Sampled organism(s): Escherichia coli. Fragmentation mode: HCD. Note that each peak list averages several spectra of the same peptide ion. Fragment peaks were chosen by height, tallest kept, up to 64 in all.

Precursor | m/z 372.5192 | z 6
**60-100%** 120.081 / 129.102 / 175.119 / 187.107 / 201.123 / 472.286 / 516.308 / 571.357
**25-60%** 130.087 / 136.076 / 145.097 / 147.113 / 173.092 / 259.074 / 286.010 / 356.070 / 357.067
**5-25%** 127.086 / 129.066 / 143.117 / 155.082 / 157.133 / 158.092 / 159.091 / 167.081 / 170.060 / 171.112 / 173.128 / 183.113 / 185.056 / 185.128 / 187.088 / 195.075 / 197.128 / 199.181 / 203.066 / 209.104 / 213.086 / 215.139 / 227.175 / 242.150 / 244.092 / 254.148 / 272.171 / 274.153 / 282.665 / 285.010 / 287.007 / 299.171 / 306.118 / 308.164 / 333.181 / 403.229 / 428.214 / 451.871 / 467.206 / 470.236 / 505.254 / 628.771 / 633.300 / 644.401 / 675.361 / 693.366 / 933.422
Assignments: 129.102 [y1-H2O+], 130.087 [y1-NH3+], 136.076 [Y immonium], 143.117 [a2+], 147.113 [y1+], 171.112 [b2+], 333.181 [y3+], 451.871 [y11+++], 467.206 [y7++], 470.236 [y4+], 628.771 [y10++], 633.300 [y5+], 675.361 [b7-H2O+], 693.366 [b7+], 933.422 [y7+]
Best candidate: AVHNGLTAIPDAHHYYHGEK
Probability: 0.99
Molecular formula: C100H144N30O29
Theoretical neutral mass: 2229.0715 Da
Matched intensity: 19%
Bond coverage: 9 of 19
Species: Escherichia coli
Residues whose order the peaks leave open: A1-V2, H3-T7, A8-I9, D11-H13, H14-Y15, G18-E19